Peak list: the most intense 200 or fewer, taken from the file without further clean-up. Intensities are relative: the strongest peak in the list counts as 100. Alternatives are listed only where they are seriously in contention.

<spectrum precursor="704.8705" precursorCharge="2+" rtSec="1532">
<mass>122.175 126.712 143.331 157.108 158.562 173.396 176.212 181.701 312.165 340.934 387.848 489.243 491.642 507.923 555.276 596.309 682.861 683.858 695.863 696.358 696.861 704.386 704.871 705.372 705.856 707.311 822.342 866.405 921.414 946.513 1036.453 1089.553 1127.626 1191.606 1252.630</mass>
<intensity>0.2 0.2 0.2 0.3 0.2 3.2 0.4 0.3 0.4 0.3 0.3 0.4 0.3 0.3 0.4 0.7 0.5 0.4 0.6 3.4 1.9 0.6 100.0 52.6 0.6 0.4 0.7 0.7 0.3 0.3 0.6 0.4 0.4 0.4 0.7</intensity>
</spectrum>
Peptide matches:
1. RYQFAAETIGPR (prob. 90%)
Elemental formula: C63H97N19O18
Share of listed intensity explained: 93%
Bond coverage: 3 of 11
Protein match: Bifunctional phosphoglucose/phosphomannose isomerase (FEAC_12120, A0A0D8FVD4)
Observed mass: 1407.726 Da
Matched peaks: 704.871 prec^2, 705.372 prec^2+i, 696.358 prec-NH3^2, 696.861 prec-NH3^2+i, 866.405 b7, 1252.630 y11, 695.863 prec-H2O^2, 312.165 y3-NH3, 1089.553 y10, 157.108 y1-H2O

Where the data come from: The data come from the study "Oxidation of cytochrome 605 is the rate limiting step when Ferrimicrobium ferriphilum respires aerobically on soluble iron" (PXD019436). The biological material was derived from Ferrimicrobium acidiphilum DSM 19497. Experimental condition: run type: fraction series; strain: DSM 19497; material: cells; fraction: basic reverse phase fraction 09. Proteins were subjected to digestion with trypsin. Spectra from Orbitrap Fusion, fragmentation method HCD.